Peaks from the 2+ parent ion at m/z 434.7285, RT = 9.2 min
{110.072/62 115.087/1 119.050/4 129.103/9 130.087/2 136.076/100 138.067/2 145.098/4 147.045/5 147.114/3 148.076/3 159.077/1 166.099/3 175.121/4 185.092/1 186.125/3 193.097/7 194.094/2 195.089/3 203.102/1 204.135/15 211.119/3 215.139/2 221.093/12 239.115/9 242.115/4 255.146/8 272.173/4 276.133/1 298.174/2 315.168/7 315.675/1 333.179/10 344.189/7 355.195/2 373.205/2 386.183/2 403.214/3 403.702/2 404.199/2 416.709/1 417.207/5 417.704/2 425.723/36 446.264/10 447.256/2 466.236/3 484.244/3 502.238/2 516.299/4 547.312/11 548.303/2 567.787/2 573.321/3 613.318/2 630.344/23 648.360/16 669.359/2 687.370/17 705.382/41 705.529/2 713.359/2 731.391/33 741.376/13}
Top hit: HTNIMPR, very high, 98%
Molecular formula: C36H61N13O10S
Calculated monoisotopic mass: 867.4385 Da
Error: +4.5 ppm
Cleavages seen: 6 of 6
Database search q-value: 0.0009
From protein: Carbon monoxide dehydrogenase (DEACI_1305, A0A8S0WZ83)
Species: Acididesulfobacillus acetoxydans
Neutral mass: 867.442 Da
Order not fixed by the main ion series: none
Fragment annotation: 110.072 is H immonium | 425.723 is prec-H2O++ | 731.391 is y6 | 630.344 is y5 | 239.115 is b2 | 255.146 is y2-NH3 | 516.299 is y4 | 272.173 is y2 | 175.121 is y1 | 403.214 is y3 | 211.119 is a2 | 613.318 is y5-NH3 | 386.183 is y3-NH3 | 315.675 is y5++
Looks chimeric with: YGTTLEGK, charge 2, m/z 434.72; its peaks: 147.114 is y1 | 204.135 is y2 | 221.093 is b2 | 333.179 is y3 | 446.264 is y4 | 547.312 is y5 | 648.360 is y6 | 705.382 is y7

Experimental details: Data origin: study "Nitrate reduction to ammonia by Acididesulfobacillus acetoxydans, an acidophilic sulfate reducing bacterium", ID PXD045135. This sample is of Acididesulfobacillus acetoxydans origin. The sample: strain: DSM 29876; material: cells; medium: anoxic basal medium with glycerol and yeast extract; time: mid-exponential phase; treatment: sulfate as electron acceptor (20 mM sulfate). Enzymatic digestion was performed using trypsin. Recorded with HCD fragmentation (instrument: Orbitrap Exploris 480).